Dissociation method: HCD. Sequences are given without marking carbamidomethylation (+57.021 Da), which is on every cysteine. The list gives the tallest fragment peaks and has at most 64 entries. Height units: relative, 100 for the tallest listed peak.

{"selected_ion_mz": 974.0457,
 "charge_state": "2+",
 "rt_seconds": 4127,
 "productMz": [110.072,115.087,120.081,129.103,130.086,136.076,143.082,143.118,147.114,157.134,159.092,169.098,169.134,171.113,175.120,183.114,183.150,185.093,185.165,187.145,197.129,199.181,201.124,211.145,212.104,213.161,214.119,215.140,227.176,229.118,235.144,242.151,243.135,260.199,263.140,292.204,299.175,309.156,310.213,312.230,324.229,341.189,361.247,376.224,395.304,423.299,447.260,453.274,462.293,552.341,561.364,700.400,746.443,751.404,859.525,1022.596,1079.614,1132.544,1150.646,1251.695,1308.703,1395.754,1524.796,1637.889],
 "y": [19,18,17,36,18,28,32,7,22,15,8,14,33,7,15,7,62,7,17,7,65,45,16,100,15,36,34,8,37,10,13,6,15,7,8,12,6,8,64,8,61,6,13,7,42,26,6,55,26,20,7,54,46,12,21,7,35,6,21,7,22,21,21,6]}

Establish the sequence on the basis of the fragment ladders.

At charge 2+, a precursor m/z of 974.0457 gives a neutral mass of 1946.077 Da.

y-ion series, C-terminus onward, starting at 19.018 (water plus a proton):
y1 147.114: +128.096 = K
y2 260.199: +113.085 = L/I
y3 361.247: +101.048 = T
y4 462.293: +101.046 = T
y5 561.364: +99.071 = V
y7 746.443: +185.079 = a gap consistent with A + N, or G + Q
y8 859.525: +113.082 = L/I
y9 1022.596: +163.071 = Y
y10 1079.614: +57.018 = G
y11 1150.646: +71.032 = A
y12 1251.695: +101.049 = T
y14 1395.754: +144.059 = a gap consistent with G + S
y15 1524.796: +129.042 = E
y16 1637.889: +113.093 = L/I
MH+ exceeds the last y ion by 309.20, corresponding to an unread stretch

Here is the b series, read from the N-terminus and starting from a proton (1.007):
b2 197.129: +196.122 = a gap consistent with P + V
b3 310.213: +113.084 = L/I
b4 423.299: +113.086 = L/I
b5 552.341: +129.042 = E

That gives {196.122}LLE{144.059}TAGYL{185.079}VTTLK; these steps do not settle the rest. L is written for L/I.

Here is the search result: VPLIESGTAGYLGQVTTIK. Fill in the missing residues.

VP accounts for the 196.122 gap (calc. 196.121).
SG accounts for the 144.059 gap (calc. 144.053).
GQ accounts for the 185.079 gap (calc. 185.080).
Peptide mass: 1946.072 Da (calculated).

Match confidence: near certain, 99%
Peak annotations: 129.103 (y1-H2O) | 130.086 (y1-NH3) | 136.076 (immonium Y) | 147.114 (y1) | 169.134 (a2) | 197.129 (b2) | 260.199 (y2) | 292.204 (b3-H2O) | 299.175 (internal LGQ) | 310.213 (b3) | 324.229 (internal PLI) | 361.247 (y3) | 395.304 (a4) | 423.299 (b4) | 453.274 (internal PLIE) | 462.293 (y4) | 552.341 (b5) | 561.364 (y5) | 746.443 (y7) | 859.525 (y8) | 1022.596 (y9) | 1079.614 (y10) | 1150.646 (y11) | 1251.695 (y12) | 1395.754 (y14) | 1524.796 (y15) | 1637.889 (y16)